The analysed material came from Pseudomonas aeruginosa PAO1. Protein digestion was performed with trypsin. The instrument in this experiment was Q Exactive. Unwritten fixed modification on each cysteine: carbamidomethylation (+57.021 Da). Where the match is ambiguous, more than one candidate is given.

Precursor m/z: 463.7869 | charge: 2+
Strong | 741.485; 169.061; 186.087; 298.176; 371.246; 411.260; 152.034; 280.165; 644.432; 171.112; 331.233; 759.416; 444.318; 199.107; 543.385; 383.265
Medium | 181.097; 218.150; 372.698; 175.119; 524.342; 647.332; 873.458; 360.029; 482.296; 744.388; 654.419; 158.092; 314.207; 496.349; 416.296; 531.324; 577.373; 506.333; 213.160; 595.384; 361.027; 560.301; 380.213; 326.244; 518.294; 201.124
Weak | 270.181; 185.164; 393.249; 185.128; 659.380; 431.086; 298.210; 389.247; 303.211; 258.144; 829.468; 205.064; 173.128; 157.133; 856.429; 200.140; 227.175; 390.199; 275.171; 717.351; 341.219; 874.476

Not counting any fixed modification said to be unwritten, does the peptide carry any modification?
None to report.

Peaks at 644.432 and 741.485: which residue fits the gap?
The gap is 97.053, which matches proline (P), residue mass 97.053.

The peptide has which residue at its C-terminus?
K = lysine.

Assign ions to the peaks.
741.485 (y7), 169.061 (b2-NH3), 186.087 (b2), 298.176 (internal PTV), 371.246 (y7++), 411.260 (internal PTVI), 280.165 (internal PTV-H2O), 644.432 (y6), 171.112 (internal PT-CO), 331.233 (y3), 444.318 (y4), 199.107 (internal PT), 543.385 (y5), 181.097 (internal PT-H2O), 218.150 (y2), 524.342 (internal PTVIL), 158.092 (a2), 314.207 (y3-NH3), 213.160 (internal VI), 595.384 (internal PTVILA), 326.244 (internal VIL), 201.124 (y2-NH3), 185.164 (internal VI-CO), 185.128 (internal LA), 298.210 (internal ILA), 157.133 (internal LA-CO), 200.140 (y2-H2O), 227.175 (internal IL)

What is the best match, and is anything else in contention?
GQPTVILAK
Estimated confidence: firm, 99%

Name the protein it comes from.
Pyruvate dehydrogenase E1 component (aceE, Q59637), residues 376 to 384.

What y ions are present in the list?
y2, y3, y4, y5, y6 and y7.

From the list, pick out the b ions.
b2.

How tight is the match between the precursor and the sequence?
Theoretical m/z = 463.7871, thus error = -0.5 ppm.